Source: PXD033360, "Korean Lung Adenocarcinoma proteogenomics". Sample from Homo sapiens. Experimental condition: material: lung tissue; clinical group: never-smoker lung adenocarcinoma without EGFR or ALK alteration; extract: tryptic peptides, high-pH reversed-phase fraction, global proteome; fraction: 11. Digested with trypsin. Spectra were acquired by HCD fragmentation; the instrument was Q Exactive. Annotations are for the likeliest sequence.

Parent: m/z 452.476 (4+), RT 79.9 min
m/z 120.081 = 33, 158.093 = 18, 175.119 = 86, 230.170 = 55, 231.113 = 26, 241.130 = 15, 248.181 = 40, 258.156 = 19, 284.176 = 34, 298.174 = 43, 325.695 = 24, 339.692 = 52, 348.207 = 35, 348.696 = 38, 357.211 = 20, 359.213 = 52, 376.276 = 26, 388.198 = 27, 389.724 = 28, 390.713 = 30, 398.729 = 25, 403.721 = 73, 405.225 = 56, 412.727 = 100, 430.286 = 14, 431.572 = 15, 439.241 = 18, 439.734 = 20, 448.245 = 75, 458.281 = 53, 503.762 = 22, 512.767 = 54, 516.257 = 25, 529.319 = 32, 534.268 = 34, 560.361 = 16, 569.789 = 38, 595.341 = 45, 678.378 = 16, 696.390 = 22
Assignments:
y1	175.119
b1	359.213
b2	458.281
b3	595.341
b3++	298.174
b4	696.390
b4++	348.696
b5++	412.727
b6++	448.245
b7++	512.767
b8++	569.789
y1-NH3	158.093
y2-CH4SO	258.156
y3-CH4SO	405.225
y4-CH4SO	534.268
b4-H2O	678.378
b4-H2O++	339.692
b5-H2O++	403.721
b6-H2O++	439.241
b6-NH3++	439.734
b7-H2O++	503.762
a2	430.286
Imm-F	120.081
intact tag	230.170
Sequence: [+229.1629]-EVHTQAENAEFM[+15.9949]R, fairly confident, 90%
Modifications: a TMT 6/10/11-plex tag on the N-terminus and oxidation on M12; Share of listed intensity explained: 71%; From protein: Heme oxygenase 1 (HMOX1, P09601); Measured neutral mass: 1805.875 Da; Order not shown by the fragments: A9-M12